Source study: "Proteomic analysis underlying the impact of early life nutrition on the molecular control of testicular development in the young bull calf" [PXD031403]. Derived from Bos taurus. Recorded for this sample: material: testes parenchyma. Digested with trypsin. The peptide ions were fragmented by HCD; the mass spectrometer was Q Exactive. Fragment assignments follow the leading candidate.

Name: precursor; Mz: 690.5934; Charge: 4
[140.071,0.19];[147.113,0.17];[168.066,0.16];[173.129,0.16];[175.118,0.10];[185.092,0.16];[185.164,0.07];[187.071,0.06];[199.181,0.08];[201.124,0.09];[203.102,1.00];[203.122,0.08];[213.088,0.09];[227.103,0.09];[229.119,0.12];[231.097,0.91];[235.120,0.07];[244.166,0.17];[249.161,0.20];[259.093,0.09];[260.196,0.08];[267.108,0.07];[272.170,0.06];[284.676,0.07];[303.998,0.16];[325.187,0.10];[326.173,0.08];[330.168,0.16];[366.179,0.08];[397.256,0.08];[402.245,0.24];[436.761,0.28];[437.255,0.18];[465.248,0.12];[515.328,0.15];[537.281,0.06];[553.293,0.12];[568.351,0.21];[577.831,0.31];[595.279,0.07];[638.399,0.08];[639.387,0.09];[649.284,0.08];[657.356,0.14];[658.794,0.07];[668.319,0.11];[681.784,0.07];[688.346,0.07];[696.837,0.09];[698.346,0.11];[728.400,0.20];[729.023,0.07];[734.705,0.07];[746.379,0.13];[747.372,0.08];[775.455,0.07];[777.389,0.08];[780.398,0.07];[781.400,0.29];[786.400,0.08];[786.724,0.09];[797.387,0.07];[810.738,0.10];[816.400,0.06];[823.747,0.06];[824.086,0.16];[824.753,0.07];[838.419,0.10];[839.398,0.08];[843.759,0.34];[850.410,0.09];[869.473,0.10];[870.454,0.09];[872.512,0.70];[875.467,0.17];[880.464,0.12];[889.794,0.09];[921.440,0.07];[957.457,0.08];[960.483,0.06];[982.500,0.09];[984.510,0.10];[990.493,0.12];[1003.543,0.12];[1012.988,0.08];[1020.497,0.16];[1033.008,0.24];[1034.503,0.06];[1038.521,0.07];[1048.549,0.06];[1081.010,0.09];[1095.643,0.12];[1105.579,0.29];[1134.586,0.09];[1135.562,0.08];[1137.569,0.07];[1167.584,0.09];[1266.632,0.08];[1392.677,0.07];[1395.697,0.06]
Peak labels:
ion	m/z
y1	147.113
y2	260.196
y3	397.256
y5	638.399
y6	775.455
y7	872.512
y7²⁺	436.761
y8	1003.543
y9	1134.586
y11	1392.677
y11²⁺	696.837
y12²⁺	746.379
y17²⁺	1033.008
y18³⁺	734.705
y20³⁺	810.738
y21³⁺	843.759
b2	231.097
b3	330.168
b8	921.440
b9	1020.497
b10	1167.584
b2-H2O	213.088
a2	203.102
internal-PEV	326.173
internal-VEH	366.179
internal-VVEH	465.248
Peptide matches: {"TEVVEHPEVFTVEEMMPHIQHLK": "firm"}
Modifications: none | Elemental formula: C123H191N31O37S2 | Calculated mass: 2758.3459 Da | Matched intensity: 40% | Observed mass: 2758.344 Da | Order taken from the database: T1-E2, V4-E5, P7-E8, I19-Q20
Apparently also in the isolation window: YLGPAVLMQAYR/2 at m/z 691.37, with y1 175.118, y4 537.281, y5 668.319, y6 781.400, y10 1105.579